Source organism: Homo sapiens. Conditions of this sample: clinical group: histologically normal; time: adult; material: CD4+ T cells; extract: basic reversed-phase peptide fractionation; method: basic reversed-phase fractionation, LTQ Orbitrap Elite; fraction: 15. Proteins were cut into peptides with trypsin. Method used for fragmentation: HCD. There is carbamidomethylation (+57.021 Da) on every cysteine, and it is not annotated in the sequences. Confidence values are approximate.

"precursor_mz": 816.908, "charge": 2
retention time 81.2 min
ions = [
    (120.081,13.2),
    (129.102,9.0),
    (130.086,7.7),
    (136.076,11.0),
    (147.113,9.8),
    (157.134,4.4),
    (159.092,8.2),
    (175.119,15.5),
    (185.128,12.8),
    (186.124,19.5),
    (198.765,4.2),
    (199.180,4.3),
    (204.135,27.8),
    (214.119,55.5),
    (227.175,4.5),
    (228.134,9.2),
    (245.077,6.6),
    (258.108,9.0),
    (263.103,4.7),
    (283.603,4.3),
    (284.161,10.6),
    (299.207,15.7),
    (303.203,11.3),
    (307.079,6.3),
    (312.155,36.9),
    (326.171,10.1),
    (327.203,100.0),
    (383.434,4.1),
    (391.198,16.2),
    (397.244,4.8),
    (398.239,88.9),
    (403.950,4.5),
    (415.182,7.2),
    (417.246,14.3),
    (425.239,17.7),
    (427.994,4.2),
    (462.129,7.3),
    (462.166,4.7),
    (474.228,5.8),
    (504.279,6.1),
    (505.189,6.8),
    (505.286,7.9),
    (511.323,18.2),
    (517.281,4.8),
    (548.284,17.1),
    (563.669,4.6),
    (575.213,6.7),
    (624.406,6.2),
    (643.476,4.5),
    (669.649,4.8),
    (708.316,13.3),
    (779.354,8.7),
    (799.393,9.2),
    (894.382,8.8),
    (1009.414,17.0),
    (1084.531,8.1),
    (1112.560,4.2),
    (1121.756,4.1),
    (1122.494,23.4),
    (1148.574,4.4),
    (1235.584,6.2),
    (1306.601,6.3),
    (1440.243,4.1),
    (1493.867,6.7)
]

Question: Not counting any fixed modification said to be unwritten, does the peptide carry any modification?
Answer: Yes. Mods: carbamylation on the N-terminus.

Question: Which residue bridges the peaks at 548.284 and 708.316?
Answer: Gap 160.032: cysteine (C) with carbamidomethylation, residue mass 160.031.

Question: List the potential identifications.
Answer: [Carbamyl]-GIIAILDDACMNVGK
How sure: secure, 99%

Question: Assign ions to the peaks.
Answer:
b3 327.203
b4 398.239
b2 214.119
y2 204.135
y10 1122.494
a2 186.124
b5 511.323
y5 548.284
y9 1009.414
a3 299.207
y4 417.246
y6 708.316
int IA 185.128
y3 303.203
y1 147.113
y1-H2O 129.102
y8 894.382
y7 779.354
y1-NH3 130.086
int DDAC 462.129
int LDDA 415.182
int CMNV 505.189
b6 624.406
y11 1235.584
int II 227.175
int IA-CO 157.134
int II-CO 199.180

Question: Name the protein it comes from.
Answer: Unconventional myosin-Id (MYO1D, O94832), residues 451 to 465.